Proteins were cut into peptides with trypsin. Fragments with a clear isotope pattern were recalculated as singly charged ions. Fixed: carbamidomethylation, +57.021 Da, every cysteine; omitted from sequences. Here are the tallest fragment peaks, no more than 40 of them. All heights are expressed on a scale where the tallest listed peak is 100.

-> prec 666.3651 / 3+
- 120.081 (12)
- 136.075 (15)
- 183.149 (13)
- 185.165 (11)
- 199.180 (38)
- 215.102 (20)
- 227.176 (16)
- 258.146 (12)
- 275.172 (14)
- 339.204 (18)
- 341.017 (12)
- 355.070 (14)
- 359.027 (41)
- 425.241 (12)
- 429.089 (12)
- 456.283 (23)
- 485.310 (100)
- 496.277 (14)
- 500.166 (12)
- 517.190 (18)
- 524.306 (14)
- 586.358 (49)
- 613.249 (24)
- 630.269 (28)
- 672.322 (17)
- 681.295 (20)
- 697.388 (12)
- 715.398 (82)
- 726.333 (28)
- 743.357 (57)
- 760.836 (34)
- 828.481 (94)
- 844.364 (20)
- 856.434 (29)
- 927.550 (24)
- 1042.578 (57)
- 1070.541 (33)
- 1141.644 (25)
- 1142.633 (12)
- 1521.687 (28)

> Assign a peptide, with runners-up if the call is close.
IISDNEAIVDVIETPLQK
Est. probability: 99%
Could also be: -

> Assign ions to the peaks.
a(2) 199.180 | int. VD 215.102 | b(2) 227.176 | y(2)-NH3 258.146 | y(2) 275.172 | int. PLQ 339.204 | y(4) 485.310 | y(5) 586.358 | b(6) 672.322 | y(6)-H2O 697.388 | y(6) 715.398 | b(7)-NH3 726.333 | b(7) 743.357 | y(7) 828.481 | b(8) 856.434 | y(8) 927.550 | y(9) 1042.578 | b(10) 1070.541 | y(10) 1141.644